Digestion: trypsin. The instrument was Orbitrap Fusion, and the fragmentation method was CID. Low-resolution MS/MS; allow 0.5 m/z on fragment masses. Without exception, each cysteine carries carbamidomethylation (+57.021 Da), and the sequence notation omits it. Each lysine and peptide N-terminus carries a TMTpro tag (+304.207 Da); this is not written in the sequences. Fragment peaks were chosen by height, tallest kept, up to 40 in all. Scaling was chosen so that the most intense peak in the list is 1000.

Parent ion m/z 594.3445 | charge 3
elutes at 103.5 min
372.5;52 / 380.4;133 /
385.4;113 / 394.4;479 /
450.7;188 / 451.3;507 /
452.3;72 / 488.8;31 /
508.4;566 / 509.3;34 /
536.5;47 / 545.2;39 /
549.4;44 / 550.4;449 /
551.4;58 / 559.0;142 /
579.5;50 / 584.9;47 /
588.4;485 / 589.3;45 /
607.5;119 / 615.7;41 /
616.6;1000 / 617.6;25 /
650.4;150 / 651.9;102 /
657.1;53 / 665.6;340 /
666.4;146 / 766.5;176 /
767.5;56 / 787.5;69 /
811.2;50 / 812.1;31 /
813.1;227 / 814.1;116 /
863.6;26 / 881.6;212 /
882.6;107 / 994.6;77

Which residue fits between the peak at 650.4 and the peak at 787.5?
The match is histidine (H): gap 137.1, residue mass 137.1.

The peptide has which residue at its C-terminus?
Residue: lysine (K).

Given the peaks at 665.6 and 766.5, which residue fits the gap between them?
Gap: 100.9 | Match: threonine (T) | Residue mass: 101.0

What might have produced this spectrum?
  LMTHLDTDVK, confident

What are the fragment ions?
* 451.3 = y1
* 550.4 = y2
* 665.6 = y3
* 766.5 = y4
* 881.6 = y5
* 994.6 = y6
* 549.4 = b2
* 650.4 = b3
* 787.5 = b4
* 394.4 = b4++
* 450.7 = b5++
* 508.4 = b6++
* 559.0 = b7++
* 616.6 = b8++
* 488.8 = y6-H2O++
* 607.5 = b8-H2O++
* 657.1 = b9-H2O++
* 588.4 = parent-H2O+++
* 452.3 = y1 13C
* 551.4 = y2 13C
* 767.5 = y4 13C
* 882.6 = y5 13C

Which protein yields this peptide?
Chaperone Ric-8A (RIC8A, Q9NPQ8), residues 380 to 389.

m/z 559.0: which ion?
m/z 559.0 = b7++; the first 7 residues (LMTHLDT), charge 2+.

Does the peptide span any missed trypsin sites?
Zero.

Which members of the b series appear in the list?
b2, b3, b4, b5, b6, b7 and b8.